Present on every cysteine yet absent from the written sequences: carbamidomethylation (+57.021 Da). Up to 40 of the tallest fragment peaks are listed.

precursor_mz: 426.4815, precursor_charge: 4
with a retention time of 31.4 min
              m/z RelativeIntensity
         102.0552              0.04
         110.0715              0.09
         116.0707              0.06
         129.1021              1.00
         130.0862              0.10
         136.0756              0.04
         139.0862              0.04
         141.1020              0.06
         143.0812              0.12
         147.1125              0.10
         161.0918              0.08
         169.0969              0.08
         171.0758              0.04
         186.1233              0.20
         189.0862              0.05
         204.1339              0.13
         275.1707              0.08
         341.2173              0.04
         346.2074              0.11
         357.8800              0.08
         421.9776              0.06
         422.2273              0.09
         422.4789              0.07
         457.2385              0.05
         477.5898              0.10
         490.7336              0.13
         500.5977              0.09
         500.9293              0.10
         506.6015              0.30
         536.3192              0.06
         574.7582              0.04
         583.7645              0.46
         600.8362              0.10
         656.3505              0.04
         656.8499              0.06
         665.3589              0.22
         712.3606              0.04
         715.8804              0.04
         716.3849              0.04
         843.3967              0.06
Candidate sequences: {"GKSTEEARKELQAAGK": "99%"}
Theoretical neutral mass: 1701.9010 Da; Error: -2.4 ppm; Matched intensity: 77%; Protein match: Glucose-6-phosphate isomerase (GPI, P06744); Species: Homo sapiens; Order taken from the database: G1-K2, A7-Q12
Ions assigned:
y1	147.1125
y2	204.1339
y3	275.1707
y4	346.2074
y10++	536.3192
y10+++	357.8800
y11++	600.8362
y12++	665.3589
y13++	715.8804
y13+++	477.5898
y14+++	506.6015
b2	186.1233
b14+++	500.5977
y1-H2O	129.1021
y1-NH3	130.0862
y5-NH3	457.2385
y12-H2O++	656.3505
y12-NH3++	656.8499
b2-NH3	169.0969
precursor-H2O++++	421.9776
precursor-NH3++++	422.2273
internal AA	143.0812
internal ST-CO	161.0918
internal ST-H2O	171.0758
internal ST	189.0862
immonium E	102.0552
precursor-NH3++++ 13C	422.4789
b14+++ 13C	500.9293
y13++ 13C	716.3849

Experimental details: The origin of the sample is Homo sapiens. Recorded for this sample: clinical group: acute myeloid leukemia; method: Q Exactive LC-MS/MS. Enzymatic digestion was performed using trypsin. Note that fragmentation was by HCD.